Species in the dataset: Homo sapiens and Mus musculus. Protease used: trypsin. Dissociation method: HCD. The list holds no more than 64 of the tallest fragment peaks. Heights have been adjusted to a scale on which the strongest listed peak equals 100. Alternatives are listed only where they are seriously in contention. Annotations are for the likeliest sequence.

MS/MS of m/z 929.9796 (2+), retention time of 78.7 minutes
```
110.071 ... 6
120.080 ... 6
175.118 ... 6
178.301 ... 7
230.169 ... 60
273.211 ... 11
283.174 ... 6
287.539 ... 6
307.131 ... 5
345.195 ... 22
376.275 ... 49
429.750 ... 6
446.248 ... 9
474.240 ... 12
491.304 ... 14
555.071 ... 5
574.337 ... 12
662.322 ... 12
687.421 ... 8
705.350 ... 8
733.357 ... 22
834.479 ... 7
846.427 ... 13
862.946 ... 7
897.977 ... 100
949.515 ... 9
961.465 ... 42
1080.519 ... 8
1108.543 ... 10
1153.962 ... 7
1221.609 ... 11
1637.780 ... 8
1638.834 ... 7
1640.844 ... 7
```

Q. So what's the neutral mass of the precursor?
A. Neutral mass = 2 × (m/z − 1.00728) = 1857.945 Da.

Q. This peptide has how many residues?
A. 12 residues.

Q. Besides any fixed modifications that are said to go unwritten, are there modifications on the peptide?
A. Yes, the following: a TMT 6/10/11-plex tag on the N-terminus, oxidation on M10 and a TMT 6/10/11-plex tag on K12.

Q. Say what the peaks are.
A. 376.275 (y1) | 491.304 (y2) | 345.195 (b1) | 474.240 (b2) | 662.322 (b4) | 733.357 (b5) | 846.427 (b6) | 961.465 (b7) | 1108.543 (b8) | 1221.609 (b9) | 574.337 (y3-CH4SO) | 687.421 (y4-CH4SO) | 949.515 (y6-CH4SO) | 446.248 (a2) | 897.977 (precursor-CH4SO++) | 120.080 (imm F) | 230.169 (whole tag)

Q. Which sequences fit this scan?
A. (+229.16)-DETSAIDFLM(+15.99)DK(+229.16), probability 99%

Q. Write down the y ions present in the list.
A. y1 and y2.

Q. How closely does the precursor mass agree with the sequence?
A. Calculated m/z: 929.9791; error: +0.6 ppm.